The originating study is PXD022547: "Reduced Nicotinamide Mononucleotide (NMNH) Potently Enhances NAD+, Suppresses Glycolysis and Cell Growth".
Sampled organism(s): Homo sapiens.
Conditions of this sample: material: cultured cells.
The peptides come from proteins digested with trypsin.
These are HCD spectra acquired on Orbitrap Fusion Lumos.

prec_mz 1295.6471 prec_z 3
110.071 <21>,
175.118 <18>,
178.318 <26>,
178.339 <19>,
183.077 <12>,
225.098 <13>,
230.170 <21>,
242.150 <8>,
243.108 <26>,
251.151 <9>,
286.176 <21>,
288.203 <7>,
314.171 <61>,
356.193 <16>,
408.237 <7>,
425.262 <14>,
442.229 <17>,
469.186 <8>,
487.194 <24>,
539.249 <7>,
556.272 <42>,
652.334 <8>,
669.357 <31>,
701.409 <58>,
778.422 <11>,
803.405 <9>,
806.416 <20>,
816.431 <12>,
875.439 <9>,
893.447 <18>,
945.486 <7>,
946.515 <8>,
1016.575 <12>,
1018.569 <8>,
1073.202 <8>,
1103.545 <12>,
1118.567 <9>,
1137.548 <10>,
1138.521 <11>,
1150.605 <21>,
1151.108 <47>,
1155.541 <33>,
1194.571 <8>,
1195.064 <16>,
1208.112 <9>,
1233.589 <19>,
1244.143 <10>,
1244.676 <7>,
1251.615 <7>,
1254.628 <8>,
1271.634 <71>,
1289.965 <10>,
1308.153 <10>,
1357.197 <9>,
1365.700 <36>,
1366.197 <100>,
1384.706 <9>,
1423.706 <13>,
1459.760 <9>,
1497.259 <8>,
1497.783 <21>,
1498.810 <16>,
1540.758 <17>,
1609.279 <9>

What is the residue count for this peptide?
Number of residues: 33.

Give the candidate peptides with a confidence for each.
(ac)-SAIQNLHSFDPFADASK(tmt)GDDLLPAGTEDYIHIR
Match probability: 0.99

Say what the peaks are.
1366.20: y23++ isotope; 1271.63: y11+; 314.17: b3+; 701.41: y5+; 1151.11: y19++ isotope; 556.27: b5+; 1365.70: y23++; 1155.54: b10+; 669.36: b6+; 243.11: int. QN; 487.19: int. HSFD; 1150.61: y19++; 286.18: a3+; 230.17: whole tag; 110.07: Imm-H; 806.42: b7+; 893.45: b8+; 175.12: y1+; 442.23: b4+; 356.19: int. IQN; 1195.06: b20++ isotope; 425.26: y3+; 225.10: int. HS; 816.43: y6+; 183.08: b2-H2O+; 1103.55: y9+; 778.42: a7+; 1138.52: b10-NH3+; 1289.97: prec-NH3+++; 251.15: int. LH; 1357.20: y23-NH3++; 1208.11: y20++; 875.44: b8-H2O+; 652.33: b6-NH3+; 242.15: int. IQ; 1194.57: b20++; 288.20: y2+; 945.49: y7+; 539.25: b5-NH3+; 408.24: y3-NH3+